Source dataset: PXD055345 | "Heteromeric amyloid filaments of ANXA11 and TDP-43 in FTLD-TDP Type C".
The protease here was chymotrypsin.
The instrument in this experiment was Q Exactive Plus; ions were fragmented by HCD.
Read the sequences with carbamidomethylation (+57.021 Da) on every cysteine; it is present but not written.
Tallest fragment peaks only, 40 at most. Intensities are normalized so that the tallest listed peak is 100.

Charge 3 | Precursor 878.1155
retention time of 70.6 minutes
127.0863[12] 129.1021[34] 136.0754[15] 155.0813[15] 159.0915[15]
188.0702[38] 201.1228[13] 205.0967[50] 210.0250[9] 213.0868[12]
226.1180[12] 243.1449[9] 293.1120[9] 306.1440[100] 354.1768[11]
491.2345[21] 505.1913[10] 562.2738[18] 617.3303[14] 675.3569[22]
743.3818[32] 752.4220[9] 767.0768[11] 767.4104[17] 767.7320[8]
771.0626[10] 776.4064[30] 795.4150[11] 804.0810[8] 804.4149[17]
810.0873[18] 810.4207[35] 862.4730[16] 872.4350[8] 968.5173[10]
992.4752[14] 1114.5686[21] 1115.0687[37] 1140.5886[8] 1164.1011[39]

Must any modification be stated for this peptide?
No, nothing to report.

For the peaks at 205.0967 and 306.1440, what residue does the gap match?
Subtraction gives 101.0473, which matches the residue mass of threonine (T) (101.0477).

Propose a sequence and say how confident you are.
GPAQHAISTEKIKAKYPDYEVTW (confidence 0.99)

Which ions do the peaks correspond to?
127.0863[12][a(2)] 129.1021[34][n/a] 136.0754[15][Y immonium] 155.0813[15][b(2)] 159.0915[15][W immonium]
188.0702[38][n/a] 201.1228[13][internal-IS] 205.0967[50][y(1)] 210.0250[9][n/a] 213.0868[12][internal-PD]
226.1180[12][b(3)] 243.1449[9][n/a] 293.1120[9][internal-YE] 306.1440[100][y(2)] 354.1768[11][b(4)]
491.2345[21][b(5)] 505.1913[10][internal-PDYE] 562.2738[18][b(6)] 617.3303[14][b(12)++] 675.3569[22][b(7)]
743.3818[32][n/a] 752.4220[9][n/a] 767.0768[11][n/a] 767.4104[17][n/a] 767.7320[8][n/a]
771.0626[10][n/a] 776.4064[30][n/a] 795.4150[11][n/a] 804.0810[8][n/a] 804.4149[17][n/a]
810.0873[18][n/a] 810.4207[35][n/a] 862.4730[16][b(16)++] 872.4350[8][parent-NH3+++] 968.5173[10][b(18)++]
992.4752[14][b(10)] 1114.5686[21][b(20)++] 1115.0687[37][b(20)++ 13C] 1140.5886[8][n/a] 1164.1011[39][b(21)++]